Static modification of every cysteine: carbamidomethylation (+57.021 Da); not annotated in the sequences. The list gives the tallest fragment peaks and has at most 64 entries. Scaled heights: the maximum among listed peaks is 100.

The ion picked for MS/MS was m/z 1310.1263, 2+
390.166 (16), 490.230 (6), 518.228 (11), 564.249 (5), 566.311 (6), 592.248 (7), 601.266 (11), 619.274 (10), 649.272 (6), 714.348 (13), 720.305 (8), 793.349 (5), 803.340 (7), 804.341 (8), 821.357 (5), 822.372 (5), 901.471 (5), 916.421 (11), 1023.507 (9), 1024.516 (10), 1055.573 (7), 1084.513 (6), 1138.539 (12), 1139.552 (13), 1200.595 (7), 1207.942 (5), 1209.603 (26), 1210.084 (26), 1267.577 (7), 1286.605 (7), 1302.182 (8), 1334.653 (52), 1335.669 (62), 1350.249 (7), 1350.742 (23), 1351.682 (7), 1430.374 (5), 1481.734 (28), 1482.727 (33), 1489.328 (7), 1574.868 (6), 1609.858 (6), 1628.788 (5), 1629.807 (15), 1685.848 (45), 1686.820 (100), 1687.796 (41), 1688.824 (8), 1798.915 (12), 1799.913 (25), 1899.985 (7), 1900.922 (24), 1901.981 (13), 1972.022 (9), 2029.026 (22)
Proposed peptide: MAPEYGATIGFFPVDEESLNYLR (confidence 90%)
Modified residues: none | Theoretical neutral mass: 2618.2363 Da | Precursor error: +0.7 ppm | Share of listed intensity explained: 41% | Bonds covered: 10 of 22 | Neutral mass: 2618.238 Da | Residues the ladder does not order: M1-Y5, P13-V14, E16-R23
Annotated peaks:
390.166  int(PEY)
518.228  int(PEYGA)
592.248  b5
619.274  int(PEYGAT)
649.272  b6
720.305  b7
803.340  b8-H2O
821.357  b8
916.421  b9-H2O
1023.507  y8
1024.516  y8 isotope
1138.539  b11
1139.552  b11 isotope
1200.595  y21-NH3^2+
1267.577  b12-H2O
1334.653  y11
1481.734  b14
1482.727  b14 isotope
1628.788  y13
1685.848  y14
1798.915  y15
1799.913  y15 isotope
1899.985  y16

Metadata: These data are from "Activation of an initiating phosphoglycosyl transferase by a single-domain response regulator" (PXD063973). Species of origin: Myxococcus xanthus DK 1622. Conditions of this sample: strain: DK1622 background; material: cells. Peptides were generated by digestion with trypsin. Peptides were fragmented with HCD and the spectra were recorded on Orbitrap Exploris 480.